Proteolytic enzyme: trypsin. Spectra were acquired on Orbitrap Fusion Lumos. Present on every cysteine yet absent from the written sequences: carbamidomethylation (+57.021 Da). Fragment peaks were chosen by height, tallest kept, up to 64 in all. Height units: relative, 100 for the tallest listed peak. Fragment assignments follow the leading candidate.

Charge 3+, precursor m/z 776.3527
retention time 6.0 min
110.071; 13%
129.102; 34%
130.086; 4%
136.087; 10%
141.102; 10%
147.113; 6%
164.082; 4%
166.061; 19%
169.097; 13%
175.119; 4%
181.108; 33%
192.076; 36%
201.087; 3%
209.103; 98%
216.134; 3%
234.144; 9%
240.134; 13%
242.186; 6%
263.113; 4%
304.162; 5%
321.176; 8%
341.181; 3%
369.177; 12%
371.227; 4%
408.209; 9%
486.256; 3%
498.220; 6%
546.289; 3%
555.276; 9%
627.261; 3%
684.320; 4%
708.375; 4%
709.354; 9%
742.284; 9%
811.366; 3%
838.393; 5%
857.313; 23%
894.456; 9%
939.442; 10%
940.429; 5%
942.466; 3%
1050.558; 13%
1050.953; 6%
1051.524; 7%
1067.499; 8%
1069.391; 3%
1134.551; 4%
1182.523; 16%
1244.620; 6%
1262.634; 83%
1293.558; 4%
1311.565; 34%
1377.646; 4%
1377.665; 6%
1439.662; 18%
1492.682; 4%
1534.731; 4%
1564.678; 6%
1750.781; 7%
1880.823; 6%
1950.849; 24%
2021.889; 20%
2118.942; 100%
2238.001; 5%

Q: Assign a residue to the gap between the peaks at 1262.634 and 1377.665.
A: Taking the difference yields 115.031, in agreement with aspartate (D), residue mass 115.027.

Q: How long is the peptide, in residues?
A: It contains 21 residues.

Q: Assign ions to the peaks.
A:
147.113	y1
234.144	y2
321.176	y3
408.209	y4
555.276	y5
684.320	y6
894.456	y8
1050.558	y9
1262.634	y11
1377.665	y12
1492.682	y13
811.366	y14++
1750.781	y15
1950.849	y17
2021.889	y18
2118.942	y19
209.103	b2
129.102	y1-H2O
130.086	y1-NH3
216.134	y2-H2O
1244.620	y11-H2O
2238.001	y20-H2O
181.108	a2
141.102	int(PA-CO)
169.097	int(PA)
201.087	int(AE)
240.134	int(PAA)
369.177	int(PAAE)
498.220	int(PAAEE)
627.261	int(PAAEEE)
110.071	H immonium

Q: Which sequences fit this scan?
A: AHPAAEEEDDPDRPIEFSSSK
Confidence: very high

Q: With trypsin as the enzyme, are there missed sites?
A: Count: 0.

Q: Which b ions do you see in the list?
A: b2.

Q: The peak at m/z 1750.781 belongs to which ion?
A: The peak at m/z 1750.781 is y15: the last 15 residues (EEDDPDRPIEFSSSK), charge 1+.

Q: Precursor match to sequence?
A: Calculation gives m/z 776.3523, hence an error of +0.6 ppm.